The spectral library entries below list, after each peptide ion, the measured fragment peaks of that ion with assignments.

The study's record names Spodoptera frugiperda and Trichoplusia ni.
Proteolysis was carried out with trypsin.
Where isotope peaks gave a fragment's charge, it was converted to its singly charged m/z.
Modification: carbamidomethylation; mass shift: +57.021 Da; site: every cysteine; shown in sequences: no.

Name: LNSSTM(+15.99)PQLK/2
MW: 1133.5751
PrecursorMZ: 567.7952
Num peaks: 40
110.072 23
120.081 9
129.066 11
129.103 56 y1-H2O
130.087 29 y1-NH3
136.076 15
141.102 9
147.113 38 y1
157.061 9
167.082 8
175.119 12
183.113 47
200.139 15 a2
202.082 11 NS internal
211.108 37 b2-NH3
212.103 10
226.119 42 PQ internal
228.135 42 b2
240.098 8
260.197 17 y2
261.155 10
267.116 8
339.204 21 PQL internal
485.309 100 y4
558.749 8
632.347 12 y5
669.394 12 y6-CH4SO
728.284 8
733.393 17 y6
756.427 16 y7-CH4SO
820.425 15 y7
843.459 43 y8-CH4SO
857.327 9
877.401 10
907.456 26 y8
957.501 12 y9-CH4SO
971.374 10
972.362 9
1021.497 8 y9
1117.476 16
ID confidence: 99%

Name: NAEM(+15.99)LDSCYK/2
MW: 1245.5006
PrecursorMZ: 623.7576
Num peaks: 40
110.072 20
113.071 17
120.081 10
129.102 50 y1-H2O
130.086 30 y1-NH3
133.043 13 imm(C(cam))
136.076 28 imm(Y)
141.066 34
147.113 49 y1
158.092 100 a2
167.082 12
169.061 21 b2-NH3
173.092 12
175.119 22
186.087 62 b2
195.076 17
213.087 11
256.093 13
259.075 28 EM(+15.99)-H2O internal
262.139 11
272.171 12
277.085 15 EM(+15.99) internal
281.076 9
298.104 15 b3-NH3
310.176 36 y2
315.131 30 b3
358.107 11
470.207 28 y3
557.238 65 y4
672.265 71 y5
785.349 65 y6
795.333 9
805.421 10
868.385 49 y7-CH4SO
932.381 23 y7
979.417 21
997.429 29 y8-CH4SO
1033.435 9
1061.430 13 y8
1078.451 21
ID confidence: 99%

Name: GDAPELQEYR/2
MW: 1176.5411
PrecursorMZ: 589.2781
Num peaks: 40
110.072 11
120.081 5
127.050 12
129.102 10
136.076 12 imm(Y)
141.102 7 AP-CO internal
145.061 7 a2
147.113 8
157.133 14
158.092 11 y1-NH3
169.097 7 AP internal
173.056 20 b2
173.092 8
175.119 63 y1
185.128 8
198.087 5
199.108 35 PE-CO internal
215.139 5 EL-CO internal
227.102 47 PE internal
243.133 7 EL internal
244.092 7 b3
269.124 5
286.176 5
287.135 8
295.140 5
321.156 6 y2-NH3
338.182 42 y2
340.187 10 PEL internal
400.219 8
467.225 12 y3
545.304 14
572.306 7
578.259 9 y4-NH3
595.283 39 y4
708.367 70 y5
819.394 14 y6-H2O
837.409 59 y6
916.448 7 y7-H2O
934.462 100 y7
995.442 10
ID confidence: 99%